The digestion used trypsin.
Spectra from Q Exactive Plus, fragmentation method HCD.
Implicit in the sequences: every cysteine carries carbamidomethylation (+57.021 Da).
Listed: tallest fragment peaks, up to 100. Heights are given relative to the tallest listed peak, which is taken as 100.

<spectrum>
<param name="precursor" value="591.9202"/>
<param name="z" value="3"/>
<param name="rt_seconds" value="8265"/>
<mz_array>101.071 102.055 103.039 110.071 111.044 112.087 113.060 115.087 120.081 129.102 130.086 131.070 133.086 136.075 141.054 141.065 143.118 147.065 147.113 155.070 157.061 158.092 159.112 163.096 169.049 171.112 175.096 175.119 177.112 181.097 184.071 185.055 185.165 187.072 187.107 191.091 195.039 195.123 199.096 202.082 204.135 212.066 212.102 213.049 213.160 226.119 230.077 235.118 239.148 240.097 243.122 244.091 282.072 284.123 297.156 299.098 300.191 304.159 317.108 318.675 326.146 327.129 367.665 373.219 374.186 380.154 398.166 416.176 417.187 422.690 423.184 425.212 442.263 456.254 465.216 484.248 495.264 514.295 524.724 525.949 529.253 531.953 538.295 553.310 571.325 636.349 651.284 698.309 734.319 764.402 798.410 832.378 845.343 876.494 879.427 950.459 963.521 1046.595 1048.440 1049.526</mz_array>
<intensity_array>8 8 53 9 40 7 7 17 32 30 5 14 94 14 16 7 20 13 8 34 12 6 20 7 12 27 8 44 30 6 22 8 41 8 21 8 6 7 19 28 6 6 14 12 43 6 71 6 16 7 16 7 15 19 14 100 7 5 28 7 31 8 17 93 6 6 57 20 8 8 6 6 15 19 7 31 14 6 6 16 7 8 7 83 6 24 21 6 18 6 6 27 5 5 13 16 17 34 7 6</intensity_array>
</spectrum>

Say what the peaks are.
175.119 y1 +R
373.219 y3 +PT
651.284 y5 +PT[+79.9663]
326.146 y5^2
230.077 b2 +ND
317.108 b3 +S
416.176 b4 +V
158.092 y1-NH3
456.254 y4-H3PO4
553.310 y5-H3PO4
734.319 y6-H3PO4
367.665 y6-H3PO4^2
1048.440 y9-H3PO4
524.724 y9-H3PO4^2
212.066 b2-H2O
213.049 b2-NH3
299.098 b3-H2O
398.166 b4-H2O
202.082 a2
300.191 internal-SVI
101.071 immonium Q
112.087 immonium R-NH3

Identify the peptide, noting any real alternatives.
{"NDSVIVADQT[+79.9663]PT[+79.9663]PTR": 0.99}

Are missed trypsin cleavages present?
Zero.

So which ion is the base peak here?
The annotation at m/z 299.098 is b3-H2O, which stands for the first 3 residues (NDS), charge 1+ after loss of water.

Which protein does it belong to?
Cyclic AMP-dependent transcription factor ATF-2 (ATF2, P15336), residues 60 to 74.

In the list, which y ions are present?
y1, y3 and y5.